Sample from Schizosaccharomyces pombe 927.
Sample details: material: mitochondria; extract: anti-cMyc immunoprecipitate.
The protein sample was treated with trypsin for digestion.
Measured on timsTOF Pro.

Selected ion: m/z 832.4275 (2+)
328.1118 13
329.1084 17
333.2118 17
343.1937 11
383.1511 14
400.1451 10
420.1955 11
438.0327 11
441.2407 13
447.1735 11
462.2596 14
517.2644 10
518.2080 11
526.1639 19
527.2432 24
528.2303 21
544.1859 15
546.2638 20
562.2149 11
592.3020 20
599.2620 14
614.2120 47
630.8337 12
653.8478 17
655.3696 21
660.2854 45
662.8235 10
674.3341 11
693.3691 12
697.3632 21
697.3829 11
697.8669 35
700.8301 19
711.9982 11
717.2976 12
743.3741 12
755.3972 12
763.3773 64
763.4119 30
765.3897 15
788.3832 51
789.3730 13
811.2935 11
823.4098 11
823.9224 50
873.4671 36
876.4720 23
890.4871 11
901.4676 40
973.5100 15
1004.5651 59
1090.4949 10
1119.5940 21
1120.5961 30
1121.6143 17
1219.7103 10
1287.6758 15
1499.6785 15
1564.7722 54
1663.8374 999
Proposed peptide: VGDSSVDKIATEESVK
Confidence: strong
Modified residues: none | Formula: C69H118N18O29 | Calculated mass: 1662.8312 Da | Precursor mass error: +5.5 ppm | Share of listed intensity explained: 71% | Taxon: Schizosaccharomyces pombe | Observed mass: 1662.840 Da | Stretches of unproven order: G2-V6, A10-E12, S14-K16
Identified fragments: 333.2118 -> y3, 447.1735 -> int TEES, 462.2596 -> y4, 527.2432 -> b6-H2O, 660.2854 -> b7, 674.3341 -> y6-H2O, 700.8301 -> b14-H2O^2, 763.3773 -> y7, 788.3832 -> b8, 823.4098 -> precursor-H2O^2, 823.9224 -> precursor-NH3^2, 873.4671 -> a9, 876.4720 -> y8, 901.4676 -> b9, 1004.5651 -> y9, 1119.5940 -> y10, 1287.6758 -> y12-H2O, 1564.7722 -> y15, 1663.8374 -> precursor